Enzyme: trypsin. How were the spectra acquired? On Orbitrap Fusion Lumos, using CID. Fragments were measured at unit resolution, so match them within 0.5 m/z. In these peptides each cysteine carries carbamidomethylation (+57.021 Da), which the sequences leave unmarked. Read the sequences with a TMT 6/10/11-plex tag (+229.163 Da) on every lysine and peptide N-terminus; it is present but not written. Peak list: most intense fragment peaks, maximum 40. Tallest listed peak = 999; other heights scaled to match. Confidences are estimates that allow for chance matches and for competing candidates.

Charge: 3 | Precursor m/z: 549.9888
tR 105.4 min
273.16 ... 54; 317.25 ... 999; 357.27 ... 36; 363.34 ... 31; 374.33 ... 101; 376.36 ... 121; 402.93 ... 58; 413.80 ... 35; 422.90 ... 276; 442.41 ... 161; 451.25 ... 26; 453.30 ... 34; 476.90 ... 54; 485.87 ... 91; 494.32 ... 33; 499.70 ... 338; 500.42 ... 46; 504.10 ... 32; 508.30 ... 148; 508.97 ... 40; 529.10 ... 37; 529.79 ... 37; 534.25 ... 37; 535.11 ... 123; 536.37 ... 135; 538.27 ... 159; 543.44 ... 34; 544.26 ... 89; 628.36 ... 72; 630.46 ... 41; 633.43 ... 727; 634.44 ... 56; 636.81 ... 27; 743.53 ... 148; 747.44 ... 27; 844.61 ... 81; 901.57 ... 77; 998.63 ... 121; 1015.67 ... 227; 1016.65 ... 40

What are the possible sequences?
TVLSLTGNPCK, almost certain

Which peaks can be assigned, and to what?
y3^2 at 317.25; b5-H2O^2 at 363.34; y4^2 at 374.33; y1 at 376.36; y5^2 at 402.93; b6-H2O^2 at 413.80; b6^2 at 422.90; b7-H2O^2 at 442.41; b7^2 at 451.25; y6^2 at 453.30; b8-H2O^2 at 499.70; b8^2 at 508.30; y2 at 536.37; b3 at 543.44; b4 at 630.46; y3 at 633.43; y3 isotope at 634.44; b10^2 at 636.81; b5 at 743.53; y4 at 747.44; b6 at 844.61; b7 at 901.57; b8-NH3 at 998.63; b8 at 1015.67; b8 isotope at 1016.65

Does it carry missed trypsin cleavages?
None were missed.

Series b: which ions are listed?
b3, b4, b5, b6, b7, b8 and b10.

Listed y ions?
y1, y2, y3, y4, y5 and y6.